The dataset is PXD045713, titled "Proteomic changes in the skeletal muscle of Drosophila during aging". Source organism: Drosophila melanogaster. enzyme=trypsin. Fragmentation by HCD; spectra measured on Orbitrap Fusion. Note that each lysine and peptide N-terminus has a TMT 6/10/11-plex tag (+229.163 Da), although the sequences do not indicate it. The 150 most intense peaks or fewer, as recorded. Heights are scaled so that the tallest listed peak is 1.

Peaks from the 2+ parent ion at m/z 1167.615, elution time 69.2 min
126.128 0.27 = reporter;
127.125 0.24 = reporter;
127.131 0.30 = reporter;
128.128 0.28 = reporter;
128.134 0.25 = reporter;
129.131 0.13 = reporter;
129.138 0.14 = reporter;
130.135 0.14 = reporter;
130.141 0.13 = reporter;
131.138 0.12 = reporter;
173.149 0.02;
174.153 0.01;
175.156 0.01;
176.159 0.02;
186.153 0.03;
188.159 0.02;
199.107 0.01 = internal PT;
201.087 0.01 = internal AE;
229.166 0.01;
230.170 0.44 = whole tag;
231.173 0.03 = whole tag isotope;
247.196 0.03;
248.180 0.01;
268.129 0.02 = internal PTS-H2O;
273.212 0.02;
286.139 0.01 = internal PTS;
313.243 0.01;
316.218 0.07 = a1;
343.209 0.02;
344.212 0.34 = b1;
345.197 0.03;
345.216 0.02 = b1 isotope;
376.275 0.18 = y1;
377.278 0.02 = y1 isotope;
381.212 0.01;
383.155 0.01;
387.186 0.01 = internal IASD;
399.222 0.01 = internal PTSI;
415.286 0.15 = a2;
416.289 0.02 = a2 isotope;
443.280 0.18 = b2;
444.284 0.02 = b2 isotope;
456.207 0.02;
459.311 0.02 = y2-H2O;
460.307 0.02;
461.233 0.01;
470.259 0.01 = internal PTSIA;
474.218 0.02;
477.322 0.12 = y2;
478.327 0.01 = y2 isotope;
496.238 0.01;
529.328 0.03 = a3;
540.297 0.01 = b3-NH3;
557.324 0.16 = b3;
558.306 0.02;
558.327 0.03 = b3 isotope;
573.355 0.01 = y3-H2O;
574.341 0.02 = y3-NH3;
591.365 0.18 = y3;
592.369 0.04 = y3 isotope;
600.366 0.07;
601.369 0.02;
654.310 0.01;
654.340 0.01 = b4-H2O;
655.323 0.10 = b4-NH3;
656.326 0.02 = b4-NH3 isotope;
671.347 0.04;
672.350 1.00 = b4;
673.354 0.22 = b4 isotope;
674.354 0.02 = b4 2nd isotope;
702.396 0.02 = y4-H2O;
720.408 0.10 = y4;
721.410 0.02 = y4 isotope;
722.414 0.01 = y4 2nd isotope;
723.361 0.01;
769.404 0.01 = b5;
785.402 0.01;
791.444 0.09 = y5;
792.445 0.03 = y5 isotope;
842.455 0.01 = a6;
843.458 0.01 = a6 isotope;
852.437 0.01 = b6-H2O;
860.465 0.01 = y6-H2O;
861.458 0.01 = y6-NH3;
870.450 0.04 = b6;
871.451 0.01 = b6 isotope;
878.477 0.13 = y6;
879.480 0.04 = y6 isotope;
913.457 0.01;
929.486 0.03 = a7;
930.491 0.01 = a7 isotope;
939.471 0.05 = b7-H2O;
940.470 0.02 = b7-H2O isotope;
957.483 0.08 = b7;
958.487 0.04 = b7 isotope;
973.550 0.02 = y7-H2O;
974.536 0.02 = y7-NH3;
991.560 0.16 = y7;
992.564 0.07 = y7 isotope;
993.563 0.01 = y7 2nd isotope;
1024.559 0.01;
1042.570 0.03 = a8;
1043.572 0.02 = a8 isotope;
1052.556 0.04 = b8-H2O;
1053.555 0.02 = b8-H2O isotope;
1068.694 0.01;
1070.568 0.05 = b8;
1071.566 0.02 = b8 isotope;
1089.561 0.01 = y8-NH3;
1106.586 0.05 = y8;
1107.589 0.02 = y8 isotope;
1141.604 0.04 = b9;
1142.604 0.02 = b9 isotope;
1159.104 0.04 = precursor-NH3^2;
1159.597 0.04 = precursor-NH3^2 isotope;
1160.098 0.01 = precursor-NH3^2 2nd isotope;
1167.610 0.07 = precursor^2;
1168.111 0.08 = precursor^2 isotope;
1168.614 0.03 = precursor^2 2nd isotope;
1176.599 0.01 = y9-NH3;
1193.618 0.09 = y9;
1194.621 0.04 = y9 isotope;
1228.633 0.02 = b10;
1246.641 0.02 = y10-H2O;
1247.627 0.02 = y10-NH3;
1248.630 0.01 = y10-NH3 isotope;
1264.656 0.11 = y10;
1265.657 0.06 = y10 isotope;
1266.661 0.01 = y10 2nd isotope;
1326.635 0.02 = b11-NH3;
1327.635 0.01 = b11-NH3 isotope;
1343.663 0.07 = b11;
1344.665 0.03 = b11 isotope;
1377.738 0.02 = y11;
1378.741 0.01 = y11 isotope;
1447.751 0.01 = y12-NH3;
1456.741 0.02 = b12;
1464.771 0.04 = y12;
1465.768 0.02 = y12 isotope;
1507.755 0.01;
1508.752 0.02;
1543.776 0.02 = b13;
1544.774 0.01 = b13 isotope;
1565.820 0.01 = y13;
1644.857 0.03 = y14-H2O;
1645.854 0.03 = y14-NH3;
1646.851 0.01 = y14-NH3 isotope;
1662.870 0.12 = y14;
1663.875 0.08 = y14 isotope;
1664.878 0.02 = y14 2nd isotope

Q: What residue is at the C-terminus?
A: Lysine (K).

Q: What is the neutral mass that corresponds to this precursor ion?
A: Using (m/z − 1.00728) × 2, the mass is 2333.215 Da.

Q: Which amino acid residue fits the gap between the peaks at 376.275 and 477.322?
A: It works out to 101.047, which fits threonine (T) (residue mass 101.048).

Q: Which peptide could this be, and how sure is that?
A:
#1 NVNDPTSIASDLSAENTK [99%]

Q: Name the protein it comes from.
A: Uncharacterized protein, isoform L (Dmel\CG1674, H9XVM9), residues 9 to 26; number of other genes with the same peptide: 2.

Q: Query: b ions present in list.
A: b1, b2, b3, b4, b5, b6, b7, b8, b9, b10, b11, b12 and b13.

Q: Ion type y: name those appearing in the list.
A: y1, y2, y3, y4, y5, y6, y7, y8, y9, y10, y11, y12, y13 and y14.